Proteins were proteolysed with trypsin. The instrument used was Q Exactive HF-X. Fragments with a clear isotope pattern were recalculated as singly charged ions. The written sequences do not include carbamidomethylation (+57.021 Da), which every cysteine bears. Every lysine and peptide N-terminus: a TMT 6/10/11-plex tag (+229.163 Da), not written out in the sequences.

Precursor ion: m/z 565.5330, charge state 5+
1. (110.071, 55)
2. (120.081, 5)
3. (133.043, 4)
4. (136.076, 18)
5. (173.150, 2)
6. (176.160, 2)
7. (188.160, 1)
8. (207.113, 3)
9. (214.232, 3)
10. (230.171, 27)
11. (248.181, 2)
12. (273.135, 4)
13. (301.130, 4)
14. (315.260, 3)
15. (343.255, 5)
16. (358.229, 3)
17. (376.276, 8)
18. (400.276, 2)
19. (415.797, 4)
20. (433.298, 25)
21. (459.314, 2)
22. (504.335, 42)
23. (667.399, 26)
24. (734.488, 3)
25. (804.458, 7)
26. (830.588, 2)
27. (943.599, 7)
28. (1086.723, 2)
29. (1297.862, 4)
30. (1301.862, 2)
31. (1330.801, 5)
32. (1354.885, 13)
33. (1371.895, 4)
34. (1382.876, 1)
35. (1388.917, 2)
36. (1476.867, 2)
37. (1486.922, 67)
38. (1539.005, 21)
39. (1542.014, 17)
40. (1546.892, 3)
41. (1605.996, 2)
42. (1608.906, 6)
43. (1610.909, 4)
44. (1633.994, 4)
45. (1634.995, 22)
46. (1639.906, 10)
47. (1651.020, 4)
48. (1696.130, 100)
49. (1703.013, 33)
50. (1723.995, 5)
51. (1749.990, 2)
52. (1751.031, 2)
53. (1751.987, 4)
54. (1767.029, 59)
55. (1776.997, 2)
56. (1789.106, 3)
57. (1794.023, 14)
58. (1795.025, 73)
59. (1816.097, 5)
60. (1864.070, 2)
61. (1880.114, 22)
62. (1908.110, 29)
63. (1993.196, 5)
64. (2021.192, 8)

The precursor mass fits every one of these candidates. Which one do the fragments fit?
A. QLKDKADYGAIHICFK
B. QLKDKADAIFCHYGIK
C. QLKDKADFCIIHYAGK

C
The number of matched b and y ions is 5 for A, 5 for B and 11 for C.

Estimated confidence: high, 99%
Ions assigned:
110.071 immonium H
120.081 immonium F
133.043 immonium C(cam)
136.076 immonium Y
230.171 tag ion
358.229 b1
376.276 y1
433.298 y2
504.335 y3
667.399 y4
804.458 y5
943.599 b4
1371.895 b6
1486.922 b7
1605.996 a8
1633.994 b8
1776.997 b9-NH3
1794.023 b9